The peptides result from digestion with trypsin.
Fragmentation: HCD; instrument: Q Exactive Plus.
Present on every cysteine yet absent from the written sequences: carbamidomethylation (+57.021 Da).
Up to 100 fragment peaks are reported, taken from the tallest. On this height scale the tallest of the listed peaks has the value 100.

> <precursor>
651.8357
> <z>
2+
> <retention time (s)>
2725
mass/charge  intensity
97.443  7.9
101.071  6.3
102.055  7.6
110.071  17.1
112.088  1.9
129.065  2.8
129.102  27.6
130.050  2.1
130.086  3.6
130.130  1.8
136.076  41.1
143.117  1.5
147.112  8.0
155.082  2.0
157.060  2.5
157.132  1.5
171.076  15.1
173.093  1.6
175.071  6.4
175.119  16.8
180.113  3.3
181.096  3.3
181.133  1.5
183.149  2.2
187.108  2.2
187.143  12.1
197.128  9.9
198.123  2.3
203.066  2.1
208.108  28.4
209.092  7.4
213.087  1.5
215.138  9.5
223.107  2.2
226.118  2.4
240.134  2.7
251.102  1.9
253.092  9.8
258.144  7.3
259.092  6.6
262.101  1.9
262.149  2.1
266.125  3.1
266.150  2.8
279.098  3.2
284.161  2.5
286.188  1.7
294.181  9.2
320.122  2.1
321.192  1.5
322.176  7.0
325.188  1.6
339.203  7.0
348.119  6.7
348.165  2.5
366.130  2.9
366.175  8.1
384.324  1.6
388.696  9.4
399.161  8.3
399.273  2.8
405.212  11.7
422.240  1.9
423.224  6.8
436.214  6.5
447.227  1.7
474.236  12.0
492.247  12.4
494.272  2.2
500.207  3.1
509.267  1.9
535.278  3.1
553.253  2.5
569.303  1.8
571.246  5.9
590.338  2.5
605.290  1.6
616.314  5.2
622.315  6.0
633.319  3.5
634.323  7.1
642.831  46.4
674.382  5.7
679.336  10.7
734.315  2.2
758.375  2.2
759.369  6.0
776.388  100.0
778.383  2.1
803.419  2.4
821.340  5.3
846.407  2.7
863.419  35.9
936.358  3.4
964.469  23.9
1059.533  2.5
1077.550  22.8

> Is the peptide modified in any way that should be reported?
Nope.

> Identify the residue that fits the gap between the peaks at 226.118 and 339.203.
Peak-to-peak difference 113.085; matches leucine or isoleucine (L/I), residue mass 113.084.

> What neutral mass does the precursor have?
The calculation (m/z − 1.00728) × 2 returns 1301.657 Da.

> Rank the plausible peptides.
QPLTSPGSVSSSR 99%

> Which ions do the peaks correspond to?
175.119 y1
262.149 y2
436.214 y4
535.278 y5
622.315 y6
679.336 y7
776.388 y8
388.696 y8++
863.419 y9
964.469 y10
1077.550 y11
226.118 b2
339.203 b3
605.290 y6-NH3
758.375 y8-H2O
759.369 y8-NH3
1059.533 y11-H2O
208.108 b2-H2O
209.092 b2-NH3
321.192 b3-H2O
322.176 b3-NH3
422.240 b4-H2O
423.224 b4-NH3
509.267 b5-H2O
101.071 a1
198.123 a2
642.831 precursor-H2O++
155.082 int PG
157.060 int SS-H2O
175.071 int SS
187.108 int SV
187.143 int LT-CO
197.128 int LT-H2O
215.138 int LT
262.101 int SSS
112.088 immonium R-NH3

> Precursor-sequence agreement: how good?
m/z calculated: 651.8360. Resulting error: -0.5 ppm.

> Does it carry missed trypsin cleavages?
The peptide contains none.

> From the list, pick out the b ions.
b2 and b3.

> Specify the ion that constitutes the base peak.
At m/z 776.388 the ion is y8, which denotes the last 8 residues (PGSVSSSR), charge 1+.